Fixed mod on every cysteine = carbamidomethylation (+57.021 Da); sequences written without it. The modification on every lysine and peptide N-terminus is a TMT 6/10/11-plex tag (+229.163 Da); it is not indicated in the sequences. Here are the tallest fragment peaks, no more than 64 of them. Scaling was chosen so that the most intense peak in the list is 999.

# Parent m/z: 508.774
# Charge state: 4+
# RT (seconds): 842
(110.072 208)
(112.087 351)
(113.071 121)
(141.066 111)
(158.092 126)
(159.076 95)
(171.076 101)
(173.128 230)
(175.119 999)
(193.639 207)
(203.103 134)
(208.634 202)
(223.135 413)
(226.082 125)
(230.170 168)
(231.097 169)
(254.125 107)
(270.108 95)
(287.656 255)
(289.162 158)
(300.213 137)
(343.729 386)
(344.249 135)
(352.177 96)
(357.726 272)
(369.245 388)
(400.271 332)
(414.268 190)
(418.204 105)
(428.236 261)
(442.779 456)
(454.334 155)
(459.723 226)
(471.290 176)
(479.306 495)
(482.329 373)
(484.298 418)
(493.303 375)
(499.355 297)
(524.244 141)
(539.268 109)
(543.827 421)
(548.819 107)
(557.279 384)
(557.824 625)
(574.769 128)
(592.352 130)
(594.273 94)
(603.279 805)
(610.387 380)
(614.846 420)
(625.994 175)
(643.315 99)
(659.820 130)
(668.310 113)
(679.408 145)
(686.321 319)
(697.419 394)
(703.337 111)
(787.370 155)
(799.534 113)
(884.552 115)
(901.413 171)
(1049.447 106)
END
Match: RLQSIGTENTEENRR [high, 99%]
Modified residues: only the fixed ones | Molecular formula: C79[13C]4H143N28[15N]O30 | Bonds covered: 12 of 14 | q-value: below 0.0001
Fragment ions: y1+ = 175.119; y3++ = 223.135; y4++ = 287.656; y5++ = 352.177; y7++ = 459.723; y8++ = 524.244; y9++ = 574.769; y10++ = 603.279; y11++ = 659.820; b1++ = 193.639; b2+ = 499.355; b4++ = 357.726; b5++ = 414.268; b6+ = 884.552; b6++ = 442.779; b7++ = 493.303; b8++ = 557.824; b9++ = 614.846; y1-NH3+ = 158.092; y3-NH3+ = 428.236; y4-NH3+ = 557.279; y5-NH3+ = 686.321; y6-NH3+ = 787.370; y7-NH3+ = 901.413; y10-H2O++ = 594.273; b2-NH3+ = 482.329; b3-NH3+ = 610.387; b4-NH3+ = 697.419; b7-H2O++ = 484.298; b8-H2O++ = 548.819; int. GT-H2O = 141.066; int. GT = 159.076; int. TE-CO = 203.103; int. TE = 231.097; Imm-R-NH3 = 112.087; tag ion = 230.170

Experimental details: Organism: Homo sapiens. The digesting enzyme was trypsin. The fragmentation method was HCD, and the measurements were made on Q Exactive HF.